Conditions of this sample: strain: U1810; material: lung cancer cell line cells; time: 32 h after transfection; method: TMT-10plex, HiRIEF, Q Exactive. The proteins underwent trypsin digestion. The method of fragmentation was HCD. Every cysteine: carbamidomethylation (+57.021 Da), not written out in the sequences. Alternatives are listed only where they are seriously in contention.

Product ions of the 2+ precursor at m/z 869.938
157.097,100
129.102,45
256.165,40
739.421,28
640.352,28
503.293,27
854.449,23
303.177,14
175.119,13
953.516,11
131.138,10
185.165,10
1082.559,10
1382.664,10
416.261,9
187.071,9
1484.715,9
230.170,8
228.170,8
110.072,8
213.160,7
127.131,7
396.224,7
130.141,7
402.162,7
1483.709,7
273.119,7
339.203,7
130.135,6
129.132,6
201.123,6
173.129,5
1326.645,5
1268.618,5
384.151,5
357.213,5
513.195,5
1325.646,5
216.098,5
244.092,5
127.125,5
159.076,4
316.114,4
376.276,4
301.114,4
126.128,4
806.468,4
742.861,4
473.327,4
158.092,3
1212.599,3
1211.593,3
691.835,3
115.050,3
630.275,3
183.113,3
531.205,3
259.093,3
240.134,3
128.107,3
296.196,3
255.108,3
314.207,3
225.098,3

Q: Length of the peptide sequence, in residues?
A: Peptide length = 17 residues.

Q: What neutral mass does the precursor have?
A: From (m/z − 1.00728) × 2 we get 1737.861 Da.

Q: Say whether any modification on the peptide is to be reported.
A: Yes, it carries carbamylation on the N-terminus.

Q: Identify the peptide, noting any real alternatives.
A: [Carbamyl]-LVTGGGEEVDVHSLGAR
Match confidence: near certain
Alternatives: none

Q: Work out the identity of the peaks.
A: 175.119 [y1], 303.177 [y3], 416.261 [y4], 503.293 [y5], 640.352 [y6], 739.421 [y7], 854.449 [y8], 953.516 [y9], 1082.559 [y10], 1211.593 [y11], 1268.618 [y12], 1325.646 [y13], 1382.664 [y14], 691.835 [y14(2+)], 1483.709 [y15], 157.097 [b1], 256.165 [b2], 357.213 [b3], 158.092 [y1-17], 339.203 [b3-18], 396.224 [b4-18], 129.102 [a1], 228.170 [a2], 115.050 [internal GG], 159.076 [internal TG], 173.129 [internal VT-28], 183.113 [internal VT-18], 187.071 [internal GE], 201.123 [internal VT], 216.098 [internal TGG], 225.098 [internal HS], 244.092 [internal GGE], 259.093 [internal EE], 273.119 [internal TGGG], 301.114 [internal GGGE], 316.114 [internal GEE], 110.072 [immonium H], 1212.599 [y11 isotope], 1326.645 [y13 isotope], 1484.715 [y15 isotope]

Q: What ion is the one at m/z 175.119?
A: At m/z 175.119 the ion is y1, which denotes the last residue (R), charge 1+.